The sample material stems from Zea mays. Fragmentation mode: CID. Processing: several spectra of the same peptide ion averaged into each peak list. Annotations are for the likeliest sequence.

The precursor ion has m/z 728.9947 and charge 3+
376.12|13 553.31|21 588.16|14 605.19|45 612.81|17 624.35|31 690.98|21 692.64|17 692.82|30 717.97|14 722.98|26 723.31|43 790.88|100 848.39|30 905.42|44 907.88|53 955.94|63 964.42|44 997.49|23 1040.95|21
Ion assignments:
| m/z | ion |
|---|---|
| 553.31 | y5 |
| 624.35 | y6 |
| 997.49 | y9 |
| 612.81 | y11 2+ |
| 692.82 | y12 2+ |
| 790.88 | y14 2+ |
| 848.39 | y15 2+ |
| 905.42 | y16 2+ |
| 955.94 | y17 2+ |
| 690.98 | y18 3+ |
| 376.12 | b3 |
| 605.19 | b5 |
| 588.16 | b5-NH3 |
| 722.98 | p-H2O 3+ |
| 723.31 | p-NH3 3+ |
Proposed peptide: NC[Carbamidomethyl]TNDPVC[Carbamidomethyl]NLC[Carbamidomethyl]NVAGHLAR
Confidence in the match: high, 99%
Theoretical neutral mass: 2183.9623 Da